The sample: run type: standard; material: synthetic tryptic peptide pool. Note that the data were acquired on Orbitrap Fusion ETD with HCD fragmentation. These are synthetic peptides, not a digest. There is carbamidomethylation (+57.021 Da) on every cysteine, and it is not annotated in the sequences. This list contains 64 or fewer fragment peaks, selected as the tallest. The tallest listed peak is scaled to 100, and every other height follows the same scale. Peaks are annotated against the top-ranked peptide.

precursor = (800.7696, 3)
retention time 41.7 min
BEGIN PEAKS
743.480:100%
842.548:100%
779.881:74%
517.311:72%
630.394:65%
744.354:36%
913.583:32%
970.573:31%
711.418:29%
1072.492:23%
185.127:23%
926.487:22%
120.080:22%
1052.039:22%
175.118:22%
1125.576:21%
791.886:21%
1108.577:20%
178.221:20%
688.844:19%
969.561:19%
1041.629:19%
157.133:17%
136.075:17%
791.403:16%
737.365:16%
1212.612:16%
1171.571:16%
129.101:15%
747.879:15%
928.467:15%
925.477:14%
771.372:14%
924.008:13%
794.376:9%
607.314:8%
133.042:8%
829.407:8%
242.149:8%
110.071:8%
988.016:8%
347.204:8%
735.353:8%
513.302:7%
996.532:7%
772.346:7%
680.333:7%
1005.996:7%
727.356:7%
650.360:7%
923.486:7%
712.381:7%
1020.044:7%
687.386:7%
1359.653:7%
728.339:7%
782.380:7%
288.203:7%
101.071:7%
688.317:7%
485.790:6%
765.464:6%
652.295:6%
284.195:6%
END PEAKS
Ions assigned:
175.118,y1 +R
347.204,y3 +TA
517.311,y5 +GL
630.394,y6 +L
743.480,y7 +I
842.548,y8 +V
913.583,y9 +A
1041.629,y10 +Q
923.486,y17^2
988.016,y18^2 +E
1052.039,y19^2 +Q
1108.577,y20^2 +L
185.127,b2 +AL
711.418,b6
996.532,b9 +PST
1125.576,b10 +E
1212.612,b11 +S
1359.653,b12 +M[+15.9949]
680.333,b12^2
744.354,b13^2 +Q
779.881,b14^2 +A
829.407,b15^2 +V
1020.044,y19-64^2
735.353,b13-18^2
771.372,b14-17^2
157.133,a2
242.149,internal LQ
284.195,internal AVI
101.071,imm(Q)
Candidate sequences: {"ALLQERPSTESM[+15.9949]QAVILGLTAR": "almost certain"}
Molecular formula: C102H178N30O34S; Share of listed intensity explained: 63%; Backbone bonds with an ion: 16 of 21; Precursor neutral mass: 2399.287 Da